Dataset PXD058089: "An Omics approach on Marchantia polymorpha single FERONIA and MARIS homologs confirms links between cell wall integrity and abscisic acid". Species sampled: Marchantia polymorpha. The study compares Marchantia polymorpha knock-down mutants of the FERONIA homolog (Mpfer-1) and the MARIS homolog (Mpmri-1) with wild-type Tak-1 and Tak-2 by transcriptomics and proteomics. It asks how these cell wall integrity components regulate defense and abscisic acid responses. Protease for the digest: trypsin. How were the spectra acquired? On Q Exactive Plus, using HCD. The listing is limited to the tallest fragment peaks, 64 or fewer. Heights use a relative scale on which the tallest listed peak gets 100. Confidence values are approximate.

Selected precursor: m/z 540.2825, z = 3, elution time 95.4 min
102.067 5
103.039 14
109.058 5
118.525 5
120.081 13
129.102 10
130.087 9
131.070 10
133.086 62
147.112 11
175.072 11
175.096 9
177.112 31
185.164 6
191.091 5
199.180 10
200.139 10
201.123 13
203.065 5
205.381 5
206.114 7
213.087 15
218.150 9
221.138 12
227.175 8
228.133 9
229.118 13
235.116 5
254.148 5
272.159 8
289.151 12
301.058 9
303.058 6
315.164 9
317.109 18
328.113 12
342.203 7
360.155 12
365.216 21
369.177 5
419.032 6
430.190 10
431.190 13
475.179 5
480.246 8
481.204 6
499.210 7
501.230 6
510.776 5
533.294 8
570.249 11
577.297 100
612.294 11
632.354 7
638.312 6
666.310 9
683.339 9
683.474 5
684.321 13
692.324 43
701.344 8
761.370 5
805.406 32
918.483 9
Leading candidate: DSNIASLLLDPDFAK - 99%
Modifications: none
Chemical formula: C72H115N17O25
Calculated monoisotopic mass: 1617.8250 Da
Intensity explained: 65%
Backbone bonds with an ion: 12 of 14
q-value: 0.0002
Protein: 6-phosphogluconate dehydrogenase, decarboxylating (Mp_5g10660, A0AAF6BH09)
Protein's organism: Marchantia polymorpha
Order not fixed by the main ion series: D1-S2, S6-L7
Peak annotations:
immonium F: 120.08
y1-H2O+: 129.10
y1-NH3+: 130.09
y1+: 147.11
a2+: 175.07
int. LL-CO: 199.18
y2-H2O+: 200.14
y2-NH3+: 201.12
b2+: 203.07
int. DP: 213.09
y2+: 218.15
int. LL: 227.18
int. NI: 228.13
int. LD: 229.12
int. IAS-H2O: 254.15
int. IAS: 272.16
y5++: 289.15
int. SNI: 315.16
b3+: 317.11
int. DPD: 328.11
int. LLD: 342.20
int. PDF: 360.16
y3+: 365.22
b4+: 430.19
int. PDFA: 431.19
int. DPDF: 475.18
y4+: 480.25
b5+: 501.23
b6-H2O+: 570.25
y5+: 577.30
b7-H2O+: 683.34
b7-NH3+: 684.32
y6+: 692.32
b7+: 701.34
y7+: 805.41
y8+: 918.48